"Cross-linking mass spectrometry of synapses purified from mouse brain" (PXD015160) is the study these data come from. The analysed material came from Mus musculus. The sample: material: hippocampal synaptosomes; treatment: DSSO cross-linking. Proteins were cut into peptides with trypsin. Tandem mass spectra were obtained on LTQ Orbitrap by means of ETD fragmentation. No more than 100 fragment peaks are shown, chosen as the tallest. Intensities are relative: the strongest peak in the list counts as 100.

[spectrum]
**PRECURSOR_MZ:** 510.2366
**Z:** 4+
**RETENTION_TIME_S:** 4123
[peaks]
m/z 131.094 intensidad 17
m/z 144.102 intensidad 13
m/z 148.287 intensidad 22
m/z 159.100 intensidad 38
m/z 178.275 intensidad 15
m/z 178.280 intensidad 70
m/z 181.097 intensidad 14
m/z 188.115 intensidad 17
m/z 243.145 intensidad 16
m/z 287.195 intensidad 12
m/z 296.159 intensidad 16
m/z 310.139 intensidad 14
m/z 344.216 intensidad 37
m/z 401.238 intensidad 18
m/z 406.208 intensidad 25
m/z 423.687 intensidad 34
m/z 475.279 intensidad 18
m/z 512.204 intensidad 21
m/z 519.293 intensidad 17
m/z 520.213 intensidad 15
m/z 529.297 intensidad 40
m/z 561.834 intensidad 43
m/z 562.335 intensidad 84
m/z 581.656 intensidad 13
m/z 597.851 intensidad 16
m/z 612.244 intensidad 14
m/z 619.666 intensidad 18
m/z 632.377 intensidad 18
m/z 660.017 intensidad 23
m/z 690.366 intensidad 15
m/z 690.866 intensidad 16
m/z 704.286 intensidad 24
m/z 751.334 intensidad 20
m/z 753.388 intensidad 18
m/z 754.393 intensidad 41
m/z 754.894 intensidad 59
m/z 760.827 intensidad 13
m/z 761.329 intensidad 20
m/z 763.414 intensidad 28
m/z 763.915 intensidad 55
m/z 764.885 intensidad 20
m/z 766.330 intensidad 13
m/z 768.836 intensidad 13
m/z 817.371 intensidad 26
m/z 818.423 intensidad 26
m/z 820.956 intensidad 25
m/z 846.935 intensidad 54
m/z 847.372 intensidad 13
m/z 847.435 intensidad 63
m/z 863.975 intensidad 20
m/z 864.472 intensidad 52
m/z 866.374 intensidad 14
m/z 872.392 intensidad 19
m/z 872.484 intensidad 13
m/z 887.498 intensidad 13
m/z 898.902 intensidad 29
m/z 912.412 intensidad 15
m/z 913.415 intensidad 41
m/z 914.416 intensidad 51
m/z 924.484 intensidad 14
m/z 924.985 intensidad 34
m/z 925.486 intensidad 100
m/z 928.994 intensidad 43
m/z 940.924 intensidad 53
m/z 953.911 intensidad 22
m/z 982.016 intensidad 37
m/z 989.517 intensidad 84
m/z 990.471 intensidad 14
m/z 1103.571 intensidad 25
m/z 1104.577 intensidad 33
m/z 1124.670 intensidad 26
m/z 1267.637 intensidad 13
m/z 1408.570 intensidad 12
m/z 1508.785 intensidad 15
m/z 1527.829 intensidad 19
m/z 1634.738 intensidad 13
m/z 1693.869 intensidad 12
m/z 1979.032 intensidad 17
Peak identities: {"z1 +R": 159.10, "z2 +H": 296.16, "z8^2+": 512.20, "z10^2+ +AE": 612.24, "z12^2+ +SP": 704.29, "z13^2+ +L": 760.83, "z14^2+ +L": 817.37, "z15^2+ +Y": 898.90, "c2 +QP": 243.15, "c3 +Y": 406.21, "c4 +L": 519.29, "c5 +L": 632.38, "c8 +SPA": 887.50, "c10 +ES": 1103.57, "c15^2+": 872.39, "c16^2+ +H": 940.92, "z12+H": 1408.57, "z14+H": 1634.74, "z13^2+ M+1": 761.33, "c10 M+1": 1104.58}
Sequence: QPYLLSPAESC(cam)PMDHHR (99%)
Mods: carbamidomethylation on C11
Backbone bonds with an ion: 10 of 16
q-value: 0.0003
Protein match: Disks large-associated protein 2 (Dlgap2, Q8BJ42)
Protein positions: 121-137
Neutral mass: 2036.917 Da